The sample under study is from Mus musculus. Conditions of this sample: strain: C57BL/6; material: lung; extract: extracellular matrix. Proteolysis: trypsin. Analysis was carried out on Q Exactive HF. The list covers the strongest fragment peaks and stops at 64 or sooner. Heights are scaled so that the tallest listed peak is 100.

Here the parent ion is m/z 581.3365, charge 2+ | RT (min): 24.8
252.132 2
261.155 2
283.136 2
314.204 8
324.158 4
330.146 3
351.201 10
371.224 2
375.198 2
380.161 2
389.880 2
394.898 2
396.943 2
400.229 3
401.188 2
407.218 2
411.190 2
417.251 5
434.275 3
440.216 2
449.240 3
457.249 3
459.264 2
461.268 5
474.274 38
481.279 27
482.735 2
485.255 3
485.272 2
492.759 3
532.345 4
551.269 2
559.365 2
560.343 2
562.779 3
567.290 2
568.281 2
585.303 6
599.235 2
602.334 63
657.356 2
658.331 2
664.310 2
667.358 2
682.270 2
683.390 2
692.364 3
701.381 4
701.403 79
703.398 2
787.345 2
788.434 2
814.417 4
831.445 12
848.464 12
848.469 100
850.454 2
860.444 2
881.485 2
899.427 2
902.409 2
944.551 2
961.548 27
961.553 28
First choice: SLIC(cam)KVNLSK
Assignment confidence: strong, 90%
Calculated mass: 1160.6587 Da; Precursor error: -0.2 ppm; Share of listed intensity explained: 47%; Bond coverage: 4 of 9; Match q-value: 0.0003; Protein match: Bridge-like lipid transfer protein family member 2 (Bltp2, Q5SYL3); Residues: 172-181; Protein's organism: Mus musculus; Order not fixed by the main ion series: S1-L2, C4-K5, N7-K10
Peak labels:
b6 701.403
b5 602.334
y8 961.548
y8++ 481.279
y7 848.464
y7-NH3 831.445
b6++ 351.201
b3 314.204
b5-NH3 585.303
y4 461.268
y5 560.343
b6-H2O 683.390